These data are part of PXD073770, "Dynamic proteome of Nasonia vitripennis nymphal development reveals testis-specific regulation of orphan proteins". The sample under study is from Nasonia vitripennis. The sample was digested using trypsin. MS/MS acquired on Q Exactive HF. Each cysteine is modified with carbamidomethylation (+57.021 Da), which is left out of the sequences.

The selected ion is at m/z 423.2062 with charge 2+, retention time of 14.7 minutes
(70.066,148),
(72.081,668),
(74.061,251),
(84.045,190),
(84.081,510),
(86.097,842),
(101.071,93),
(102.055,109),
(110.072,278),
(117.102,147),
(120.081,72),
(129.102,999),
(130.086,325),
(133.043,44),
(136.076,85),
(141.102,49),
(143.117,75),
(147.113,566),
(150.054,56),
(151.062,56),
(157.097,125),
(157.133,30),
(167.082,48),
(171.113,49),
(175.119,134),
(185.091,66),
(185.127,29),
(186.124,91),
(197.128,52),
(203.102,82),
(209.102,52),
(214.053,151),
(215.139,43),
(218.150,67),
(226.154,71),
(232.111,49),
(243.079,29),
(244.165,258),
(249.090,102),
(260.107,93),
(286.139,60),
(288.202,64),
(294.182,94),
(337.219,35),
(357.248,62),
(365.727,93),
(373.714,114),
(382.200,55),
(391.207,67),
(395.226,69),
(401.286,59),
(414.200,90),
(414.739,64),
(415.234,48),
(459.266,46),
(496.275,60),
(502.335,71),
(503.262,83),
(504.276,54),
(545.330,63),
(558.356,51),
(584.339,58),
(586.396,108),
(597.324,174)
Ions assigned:
  147.113 y1
  294.182 y2
  395.226 y3
  496.275 y4
  597.324 y5
  249.090 b2
  129.102 y1-18
  130.086 y1-17
  185.091 b2-64
  286.139 b3-64
  74.061 a1
  391.207 p-64^2
  414.200 p-18^2
  84.081 immonium K-17
  120.081 immonium F
Hits:
  TM[Oxidation]TTTFK	secure
PTMs: oxidation on M2
Molecular formula: C36H60N8O13S
Bond coverage: 5 of 6
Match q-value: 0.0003
Taxon: Nasonia vitripennis
Observed mass: 844.398 Da
Stretches of unproven order: T1-M2